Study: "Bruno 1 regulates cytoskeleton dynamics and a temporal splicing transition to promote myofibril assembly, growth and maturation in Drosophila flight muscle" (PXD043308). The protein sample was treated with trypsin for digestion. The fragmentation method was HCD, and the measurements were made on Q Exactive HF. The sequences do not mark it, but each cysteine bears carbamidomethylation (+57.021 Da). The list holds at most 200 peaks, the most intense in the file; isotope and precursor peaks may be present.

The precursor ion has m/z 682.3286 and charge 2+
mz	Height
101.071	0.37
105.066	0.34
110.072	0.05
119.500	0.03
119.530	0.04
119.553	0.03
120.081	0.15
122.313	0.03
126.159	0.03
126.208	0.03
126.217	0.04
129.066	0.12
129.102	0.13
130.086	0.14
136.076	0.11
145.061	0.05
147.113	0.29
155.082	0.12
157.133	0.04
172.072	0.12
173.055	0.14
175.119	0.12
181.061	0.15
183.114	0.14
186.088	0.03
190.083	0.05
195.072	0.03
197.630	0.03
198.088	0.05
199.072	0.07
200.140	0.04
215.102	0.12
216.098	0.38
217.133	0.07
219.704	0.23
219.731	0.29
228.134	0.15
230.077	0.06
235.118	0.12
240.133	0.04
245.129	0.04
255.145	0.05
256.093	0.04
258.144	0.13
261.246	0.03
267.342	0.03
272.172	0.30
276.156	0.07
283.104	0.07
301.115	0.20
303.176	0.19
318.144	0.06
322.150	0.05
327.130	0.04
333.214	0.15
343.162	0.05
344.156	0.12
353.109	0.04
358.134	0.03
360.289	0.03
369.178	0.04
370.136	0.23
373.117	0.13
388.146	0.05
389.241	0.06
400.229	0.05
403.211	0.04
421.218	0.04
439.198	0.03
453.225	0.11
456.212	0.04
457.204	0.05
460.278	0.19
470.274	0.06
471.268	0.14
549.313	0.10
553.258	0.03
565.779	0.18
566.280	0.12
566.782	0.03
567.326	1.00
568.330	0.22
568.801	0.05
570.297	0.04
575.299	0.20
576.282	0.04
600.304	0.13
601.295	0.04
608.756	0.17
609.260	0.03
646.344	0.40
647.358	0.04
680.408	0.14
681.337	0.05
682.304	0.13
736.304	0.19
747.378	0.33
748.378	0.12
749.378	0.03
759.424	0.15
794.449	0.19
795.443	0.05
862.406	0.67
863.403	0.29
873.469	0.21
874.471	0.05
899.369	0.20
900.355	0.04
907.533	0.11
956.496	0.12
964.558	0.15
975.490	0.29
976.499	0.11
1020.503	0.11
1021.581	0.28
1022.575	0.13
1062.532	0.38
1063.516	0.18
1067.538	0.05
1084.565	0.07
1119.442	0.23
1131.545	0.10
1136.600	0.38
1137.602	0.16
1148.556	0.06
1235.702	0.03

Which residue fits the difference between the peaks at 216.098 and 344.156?
They sit 128.058 apart, and that matches glutamine (Q) (residue mass 128.059).

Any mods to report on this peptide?
Yes. Modification list: oxidation on M4.

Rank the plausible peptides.
SQQM[+15.9949]NLADALEK
Match confidence: very high, 99%

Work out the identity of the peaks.
mz,ion
147.113,y1
276.156,y2
389.241,y3
460.278,y4
575.299,y5
646.344,y6
759.424,y7
873.469,y8
1020.503,y9
1148.556,y10
216.098,b2
344.156,b3
129.102,y1-H2O
130.086,y1-NH3
258.144,y2-H2O
1084.565,y10-CH4SO
1131.545,y10-NH3
565.779,y10-H2O++
198.088,b2-H2O
199.072,b2-NH3
327.130,b3-NH3
101.071,Imm-Q
566.280,y10-H2O++ iso1
566.782,y10-H2O++ iso2
874.471,y8 iso1
Apparently also in the isolation window: GAVDGGLNIPHSVK (2+), giving b2 129.066, b3 228.134, y3 333.214, b4 343.162, b6 457.204, y4 470.274, y5 567.326, y6 680.408, y7 794.449, y8 907.533, y9 964.558, y10 1021.581, y11 1136.600